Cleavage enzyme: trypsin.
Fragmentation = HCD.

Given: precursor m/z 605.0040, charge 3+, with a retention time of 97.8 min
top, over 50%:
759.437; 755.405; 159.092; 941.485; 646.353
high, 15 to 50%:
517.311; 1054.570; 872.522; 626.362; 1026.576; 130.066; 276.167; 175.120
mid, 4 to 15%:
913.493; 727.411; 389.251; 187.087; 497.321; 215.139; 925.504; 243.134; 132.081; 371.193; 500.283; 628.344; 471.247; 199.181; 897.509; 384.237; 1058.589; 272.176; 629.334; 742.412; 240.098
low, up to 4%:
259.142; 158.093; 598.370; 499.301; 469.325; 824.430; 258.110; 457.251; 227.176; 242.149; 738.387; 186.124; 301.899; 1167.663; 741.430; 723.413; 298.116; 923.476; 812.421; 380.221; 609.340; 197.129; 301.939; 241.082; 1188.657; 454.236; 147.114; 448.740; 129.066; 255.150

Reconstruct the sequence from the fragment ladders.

Neutral precursor mass: 1811.990 Da, from m/z 605.0040 at charge 3+.

Stepping through the y ions from the C-terminus, beginning from water plus a proton (19.018):
y1 175.120: +156.102 = R
y2 276.167: +101.047 = T
y3 389.251: +113.084 = L/I
y4 517.311: +128.060 = Q
y5 646.353: +129.042 = E
y6 759.437: +113.084 = L/I
y7 872.522: +113.085 = L/I
The last y ion falls 940.48 short of MH+, which corresponds to residues not identified by this step

b ladder (N-terminus first), start = proton (1.007):
b? 384.237: +383.230 = residues not identified by this step
b? 497.321: +113.084 = L/I
b? 626.362: +129.041 = E
b? 755.405: +129.043 = E
b? 941.485: +186.080 = W
b? 1054.570: +113.085 = L/I
b? 1167.663: +113.093 = L/I

Result: [383.230 Da]LEEWLLEQLTR, incomplete where a mass is shown. I and L are not distinguished.

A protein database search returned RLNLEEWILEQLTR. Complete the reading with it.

RLN weighs 383.228, for the gap of 383.230.
Whole peptide: calculated 1811.989 Da, measured 1811.990.

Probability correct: 0.99
Identified fragments: 759.437 = y6, 755.405 = b6, 159.092 = imm. W, 941.485 = b7, 646.353 = y5, 517.311 = y4, 1054.570 = b8, 872.522 = y7, 626.362 = b5, 1026.576 = a8, 276.167 = y2, 175.120 = y1, 913.493 = a7, 727.411 = a6, 389.251 = y3, 497.321 = b4, 215.139 = int. LT, 243.134 = int. LE, 371.193 = int. LEQ, 500.283 = y4-NH3, 628.344 = y5-H2O, 471.247 = b7^2+, 199.181 = int. IL-CO, 384.237 = b3, 742.412 = y6-NH3, 240.098 = int. EQ-H2O, 259.142 = y2-NH3, 158.093 = y1-NH3, 598.370 = a5, 499.301 = y4-H2O, 469.325 = a4, 258.110 = int. EQ, 227.176 = int. IL, 242.149 = int. QL, 186.124 = y3-H2O^2+, 1167.663 = b9, 741.430 = y6-H2O, 923.476 = b7-H2O, 380.221 = y6^2+, 609.340 = b5-NH3, 197.129 = int. LT-H2O